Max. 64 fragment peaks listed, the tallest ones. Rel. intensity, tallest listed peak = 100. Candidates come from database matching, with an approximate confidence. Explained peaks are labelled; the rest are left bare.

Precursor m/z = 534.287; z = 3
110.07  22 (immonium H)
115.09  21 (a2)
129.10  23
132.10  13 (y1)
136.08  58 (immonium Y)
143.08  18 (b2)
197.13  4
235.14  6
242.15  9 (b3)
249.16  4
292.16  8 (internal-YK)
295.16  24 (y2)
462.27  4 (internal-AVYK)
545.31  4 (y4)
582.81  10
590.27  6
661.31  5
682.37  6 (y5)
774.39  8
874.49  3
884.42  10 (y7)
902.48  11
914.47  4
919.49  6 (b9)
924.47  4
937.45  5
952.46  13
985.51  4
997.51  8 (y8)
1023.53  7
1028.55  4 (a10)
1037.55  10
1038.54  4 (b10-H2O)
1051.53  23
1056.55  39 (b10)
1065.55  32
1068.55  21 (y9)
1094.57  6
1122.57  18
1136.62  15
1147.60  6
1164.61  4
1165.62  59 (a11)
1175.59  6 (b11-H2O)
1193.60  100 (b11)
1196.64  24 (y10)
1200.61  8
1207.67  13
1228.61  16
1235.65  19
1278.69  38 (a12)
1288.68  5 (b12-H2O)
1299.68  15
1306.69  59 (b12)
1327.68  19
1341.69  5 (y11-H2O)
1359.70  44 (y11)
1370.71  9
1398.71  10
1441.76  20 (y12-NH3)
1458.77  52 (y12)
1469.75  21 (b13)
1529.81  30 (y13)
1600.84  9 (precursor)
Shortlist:
1. AAVYKALSDHHIYL: 99%
Molecular formula: C75H113N19O20
Protein's organism: Bos taurus
Neutral mass: 1599.839 Da
Order taken from the database: S8-D9

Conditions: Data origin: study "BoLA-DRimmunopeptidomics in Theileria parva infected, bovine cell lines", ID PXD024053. Sample source (organism): Bos taurus. Cell lysis, BoLA-I depletion then BoLA-DR immunoaffinity capture (ILA-21), acid elution, RP-HPLC fractionation with odd/even pooling; nanoLC-MS/MS on PepMap C18, HCD top20 on Orbitrap Fusion Lumos or Q Exactive HF-X. The peptides were measured without protease digestion.